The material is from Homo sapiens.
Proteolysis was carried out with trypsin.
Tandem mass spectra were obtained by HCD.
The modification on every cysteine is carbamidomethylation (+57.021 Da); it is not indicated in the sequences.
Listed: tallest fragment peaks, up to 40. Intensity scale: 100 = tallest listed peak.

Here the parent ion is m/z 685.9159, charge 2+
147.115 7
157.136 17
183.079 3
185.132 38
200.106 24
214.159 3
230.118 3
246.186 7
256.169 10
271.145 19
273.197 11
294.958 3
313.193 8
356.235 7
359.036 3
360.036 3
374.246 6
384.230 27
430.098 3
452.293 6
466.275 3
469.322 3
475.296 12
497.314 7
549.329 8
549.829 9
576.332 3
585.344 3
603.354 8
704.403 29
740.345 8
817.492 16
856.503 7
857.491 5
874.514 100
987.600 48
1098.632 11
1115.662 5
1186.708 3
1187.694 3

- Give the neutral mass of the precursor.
  Applying (m/z − 1.00728) × 2 yields 1369.817 Da.

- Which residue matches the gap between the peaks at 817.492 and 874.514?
  With a residue mass of 57.021, glycine (G) matches the gap of 57.022.

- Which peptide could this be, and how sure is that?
  LAAKLGLKDSQVK, probability 0.99

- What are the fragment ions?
  874.51 y8, 987.60 y9, 185.13 b2, 704.40 y6, 157.14 a2, 817.49 y7, 256.17 b3, 856.50 y8-H2O, 147.12 y1, 356.24 y3-H2O, 246.19 y2, 374.25 y3, 857.49 y8-NH3

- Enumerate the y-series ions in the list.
  y1, y2, y3, y6, y7, y8 and y9.

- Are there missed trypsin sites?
  Missed cleavage count: 2; located after K4 and K8.

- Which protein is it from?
  Homeobox protein DBX1 (DBX1, A6NMT0), residues 214 to 226.